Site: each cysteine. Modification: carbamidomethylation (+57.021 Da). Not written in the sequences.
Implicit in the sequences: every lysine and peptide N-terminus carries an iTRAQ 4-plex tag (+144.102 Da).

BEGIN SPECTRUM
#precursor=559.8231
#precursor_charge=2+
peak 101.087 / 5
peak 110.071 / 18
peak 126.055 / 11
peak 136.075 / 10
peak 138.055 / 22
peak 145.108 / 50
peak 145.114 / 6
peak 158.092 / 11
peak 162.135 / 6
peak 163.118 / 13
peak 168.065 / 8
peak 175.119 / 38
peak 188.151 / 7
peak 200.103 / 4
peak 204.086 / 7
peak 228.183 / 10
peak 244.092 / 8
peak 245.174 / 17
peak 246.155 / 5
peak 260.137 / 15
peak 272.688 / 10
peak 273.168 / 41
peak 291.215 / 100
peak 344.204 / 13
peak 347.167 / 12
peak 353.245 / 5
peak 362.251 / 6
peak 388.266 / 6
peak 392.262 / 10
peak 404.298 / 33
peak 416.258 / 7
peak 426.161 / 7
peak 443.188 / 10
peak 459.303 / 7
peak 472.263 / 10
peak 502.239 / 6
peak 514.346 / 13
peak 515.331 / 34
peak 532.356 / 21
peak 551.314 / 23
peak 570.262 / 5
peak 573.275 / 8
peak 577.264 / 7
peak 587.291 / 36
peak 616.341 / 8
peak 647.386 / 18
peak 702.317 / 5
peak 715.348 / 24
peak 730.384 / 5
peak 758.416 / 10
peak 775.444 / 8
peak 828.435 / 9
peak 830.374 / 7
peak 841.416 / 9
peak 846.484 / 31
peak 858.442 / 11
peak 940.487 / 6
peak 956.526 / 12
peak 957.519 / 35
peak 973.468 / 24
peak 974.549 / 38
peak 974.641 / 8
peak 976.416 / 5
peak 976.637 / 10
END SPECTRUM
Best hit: QAQDQIK
Probability: 99%
Modifications: only the fixed ones | Elemental formula: C42[13C]6H83N13[15N]2O15 | Precursor mass error: -1.7 ppm | Explained intensity: 53% | Cleavages seen: 6 of 6 | Source protein: Ezrin (Ezr, P26040) | Location: 406-412 | Taxon: Mus musculus | Residues whose order the peaks leave open: none
Peak identities: 145.108 (whole tag) | 200.103 (internal-AQ) | 244.092 (internal-QD) | 245.174 (a1) | 273.168 (b1) | 291.215 (y1) | 344.204 (b2) | 404.298 (y2) | 443.188 (internal-AQDQ) | 472.263 (b3) | 514.346 (y3-H2O) | 515.331 (y3-NH3) | 532.356 (y3) | 551.314 (parent-NH3^2+) | 570.262 (b4-NH3) | 587.291 (b4) | 647.386 (y4) | 715.348 (b5) | 758.416 (y5-NH3) | 775.444 (y5) | 828.435 (b6) | 846.484 (y6)

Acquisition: The material is from Mus musculus. Sample conditions: material: sperm; itraq mix: Cmtm4 knockout and wild type. Proteolysis was carried out with trypsin. The measurements were made on Q Exactive.